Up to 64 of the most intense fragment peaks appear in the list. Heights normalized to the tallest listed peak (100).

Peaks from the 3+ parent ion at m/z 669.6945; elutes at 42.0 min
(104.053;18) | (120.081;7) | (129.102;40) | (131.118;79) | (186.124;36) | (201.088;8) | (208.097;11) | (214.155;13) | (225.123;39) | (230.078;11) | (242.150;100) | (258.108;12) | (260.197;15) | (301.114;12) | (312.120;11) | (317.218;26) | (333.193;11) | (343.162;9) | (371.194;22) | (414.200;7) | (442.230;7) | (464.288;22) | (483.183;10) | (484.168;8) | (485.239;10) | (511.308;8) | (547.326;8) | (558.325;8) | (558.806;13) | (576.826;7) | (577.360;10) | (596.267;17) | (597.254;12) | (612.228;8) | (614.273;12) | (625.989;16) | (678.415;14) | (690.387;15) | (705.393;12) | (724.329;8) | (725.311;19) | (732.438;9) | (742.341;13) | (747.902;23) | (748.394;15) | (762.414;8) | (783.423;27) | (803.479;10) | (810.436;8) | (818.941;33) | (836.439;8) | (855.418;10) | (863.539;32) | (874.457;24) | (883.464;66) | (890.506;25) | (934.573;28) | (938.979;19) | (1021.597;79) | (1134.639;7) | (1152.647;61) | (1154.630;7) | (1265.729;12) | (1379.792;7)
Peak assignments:
104.05 imm M
120.08 imm F
186.12 GK internal
201.09 EA internal
214.16 a(2)
225.12 b(2)-NH3
230.08 DN internal
242.15 b(2)
258.11 QE internal
260.20 y(2)
301.11 ADN internal
317.22 y(3)
333.19 FGK internal
343.16 DNL internal
371.19 b(3)
414.20 ADNL internal
442.23 b(4)
464.29 y(4)
511.31 y(10)++
576.83 y(11)++
678.42 y(6)
690.39 y(13)++
724.33 b(7)-H2O
725.31 b(7)-NH3
742.34 b(7)
747.90 y(14)++
783.42 y(15)++
810.44 y(16)-NH3++
818.94 y(16)++
855.42 b(8)
863.54 y(8)
874.46 y(17)-H2O++
883.46 y(17)++
934.57 y(9)
938.98 y(18)-NH3++
1021.60 y(10)
1134.64 y(11)-H2O
1152.65 y(11)
1265.73 y(12)
1379.79 y(13)
Potential peptides:
#1 LQEAADNLMSAGKTLFGKI (almost certain)
PTMs: none
Molecular formula: C88H147N23O28S
Error: +5.5 ppm
Intensity explained: 71%
Backbone bonds with an ion: 14 of 18
Protein: Fructose-bisphosphate aldolase (Amuc_0721, B2UQ23)
Protein positions: 325-343
Precursor neutral mass: 2006.062 Da

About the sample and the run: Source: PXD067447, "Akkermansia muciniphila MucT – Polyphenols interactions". Organism(s): Akkermansia muciniphila ATCC BAA-835. Sample conditions: strain: MucT (ATCC BAA-835); material: cells; medium: basal medium; treatment: vehicle control; time: 21 h. Enzyme used for proteolysis: trypsin. Tandem mass spectra were obtained on Orbitrap Exploris 480 by means of HCD fragmentation.